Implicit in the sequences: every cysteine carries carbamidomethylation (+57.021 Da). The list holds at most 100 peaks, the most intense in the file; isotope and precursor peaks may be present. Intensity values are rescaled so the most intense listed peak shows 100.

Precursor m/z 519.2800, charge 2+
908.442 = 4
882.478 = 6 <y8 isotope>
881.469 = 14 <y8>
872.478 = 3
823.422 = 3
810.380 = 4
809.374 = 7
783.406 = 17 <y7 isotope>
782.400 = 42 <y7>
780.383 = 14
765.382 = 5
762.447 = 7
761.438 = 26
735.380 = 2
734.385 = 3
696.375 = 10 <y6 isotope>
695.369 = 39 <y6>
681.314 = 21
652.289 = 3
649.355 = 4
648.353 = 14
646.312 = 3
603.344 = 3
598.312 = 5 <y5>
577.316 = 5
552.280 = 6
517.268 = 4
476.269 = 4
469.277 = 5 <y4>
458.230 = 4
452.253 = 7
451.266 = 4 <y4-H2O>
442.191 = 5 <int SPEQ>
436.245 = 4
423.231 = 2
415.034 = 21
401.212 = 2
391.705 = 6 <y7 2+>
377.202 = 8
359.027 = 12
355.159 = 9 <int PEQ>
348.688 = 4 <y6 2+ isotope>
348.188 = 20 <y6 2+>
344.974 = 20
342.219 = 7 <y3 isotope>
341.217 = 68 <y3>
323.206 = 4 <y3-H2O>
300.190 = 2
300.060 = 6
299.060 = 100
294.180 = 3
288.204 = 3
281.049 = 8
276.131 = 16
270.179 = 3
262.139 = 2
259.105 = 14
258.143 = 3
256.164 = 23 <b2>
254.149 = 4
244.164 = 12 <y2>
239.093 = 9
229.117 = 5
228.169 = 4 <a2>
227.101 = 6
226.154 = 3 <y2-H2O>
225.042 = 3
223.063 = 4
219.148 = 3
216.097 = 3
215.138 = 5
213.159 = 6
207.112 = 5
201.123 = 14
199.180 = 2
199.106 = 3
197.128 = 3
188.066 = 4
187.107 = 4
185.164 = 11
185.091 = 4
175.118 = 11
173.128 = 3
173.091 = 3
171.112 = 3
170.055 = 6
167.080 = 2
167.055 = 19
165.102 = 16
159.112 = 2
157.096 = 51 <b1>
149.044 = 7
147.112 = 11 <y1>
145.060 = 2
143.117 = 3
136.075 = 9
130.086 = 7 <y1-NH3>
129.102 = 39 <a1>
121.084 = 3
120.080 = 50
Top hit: [Carbamyl]-LVSPEQPPK, probability 99%
Modifications: carbamylation on the N-terminus; Precursor mass error: -9.5 ppm; Backbone bonds with an ion: 8 of 8; From protein: Band 4.1-like protein 2 (EPB41L2, O43491); Residues: 497-505; Protein's organism: Homo sapiens; Order not shown by the fragments: none

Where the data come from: The sample analysed here came from Homo sapiens. Digestion protease: trypsin. Fragmentation by HCD.